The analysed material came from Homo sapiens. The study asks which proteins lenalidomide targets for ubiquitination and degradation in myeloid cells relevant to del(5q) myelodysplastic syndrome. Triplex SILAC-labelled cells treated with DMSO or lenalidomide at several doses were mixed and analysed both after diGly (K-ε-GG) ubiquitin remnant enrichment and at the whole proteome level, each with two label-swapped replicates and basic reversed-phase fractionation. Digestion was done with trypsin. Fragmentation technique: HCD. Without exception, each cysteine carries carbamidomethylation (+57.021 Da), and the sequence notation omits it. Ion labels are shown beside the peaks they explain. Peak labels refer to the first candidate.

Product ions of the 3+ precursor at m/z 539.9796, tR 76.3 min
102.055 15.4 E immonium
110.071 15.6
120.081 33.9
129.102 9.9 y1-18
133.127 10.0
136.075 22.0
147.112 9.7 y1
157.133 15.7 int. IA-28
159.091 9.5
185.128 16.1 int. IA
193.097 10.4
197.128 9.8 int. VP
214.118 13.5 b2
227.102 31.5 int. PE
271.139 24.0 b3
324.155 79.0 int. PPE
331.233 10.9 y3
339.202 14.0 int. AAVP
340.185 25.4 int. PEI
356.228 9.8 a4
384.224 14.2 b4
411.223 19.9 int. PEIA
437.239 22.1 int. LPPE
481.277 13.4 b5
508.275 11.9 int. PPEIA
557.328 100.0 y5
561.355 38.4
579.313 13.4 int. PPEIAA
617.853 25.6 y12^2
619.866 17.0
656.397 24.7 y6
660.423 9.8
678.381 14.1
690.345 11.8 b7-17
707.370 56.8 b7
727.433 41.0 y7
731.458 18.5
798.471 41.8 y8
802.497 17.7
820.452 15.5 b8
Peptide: VNGLPPEIAAVPELAK, near certain, 99%
Theoretical neutral mass: 1616.9138 Da
Backbone bonds with an ion: 11 of 15
Protein match: Trimethylguanosine synthase (TGS1, Q96RS0)
Species: Homo sapiens
Observed mass: 1616.917 Da